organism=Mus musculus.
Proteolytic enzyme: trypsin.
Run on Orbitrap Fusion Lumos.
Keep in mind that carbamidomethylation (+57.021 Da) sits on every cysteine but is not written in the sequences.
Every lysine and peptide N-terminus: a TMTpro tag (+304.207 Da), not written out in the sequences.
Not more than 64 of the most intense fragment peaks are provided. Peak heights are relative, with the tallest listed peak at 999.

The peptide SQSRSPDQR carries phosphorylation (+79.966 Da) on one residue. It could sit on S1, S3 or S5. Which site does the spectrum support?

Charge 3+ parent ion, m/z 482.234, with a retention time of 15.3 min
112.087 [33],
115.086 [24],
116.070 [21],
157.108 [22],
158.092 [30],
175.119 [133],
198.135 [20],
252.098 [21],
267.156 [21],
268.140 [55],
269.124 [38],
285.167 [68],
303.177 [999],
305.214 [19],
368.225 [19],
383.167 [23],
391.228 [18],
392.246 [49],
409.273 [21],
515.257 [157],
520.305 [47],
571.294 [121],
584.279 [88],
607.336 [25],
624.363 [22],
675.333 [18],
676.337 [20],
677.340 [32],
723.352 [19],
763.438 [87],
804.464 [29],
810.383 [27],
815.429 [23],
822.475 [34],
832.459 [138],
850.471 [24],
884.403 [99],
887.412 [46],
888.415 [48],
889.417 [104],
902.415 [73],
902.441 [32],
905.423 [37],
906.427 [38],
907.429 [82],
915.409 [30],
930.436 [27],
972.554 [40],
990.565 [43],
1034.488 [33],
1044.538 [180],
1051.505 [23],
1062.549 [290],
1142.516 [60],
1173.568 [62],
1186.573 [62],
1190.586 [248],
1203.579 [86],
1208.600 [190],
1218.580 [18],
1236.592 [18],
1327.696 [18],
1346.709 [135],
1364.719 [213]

Fits S5, not S3: b_3 at 607.336 and b_4 at 763.438. The signal assigned to b_1 at 392.246, b_2 at 520.305 and b_4 at 763.438 is compatible with S5 and not with S1. The answer is S5, corresponding to SQSRS(ph)PDQR.

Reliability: high
Ion assignments: 112.09 imm. R-NH3 | 157.11 y_1-H2O | 158.09 y_1-NH3 | 175.12 y_1 | 285.17 y_2-H2O | 303.18 y_2 | 305.21 whole tag | 392.25 b_1 | 515.26 y_4 | 520.31 b_2 | 584.28 y_5-H3PO4 | 607.34 b_3 | 763.44 b_4 | 832.46 b_5-H3PO4 | 902.44 a_5 | 930.44 b_5 | 1044.54 b_7-H3PO4 | 1142.52 b_7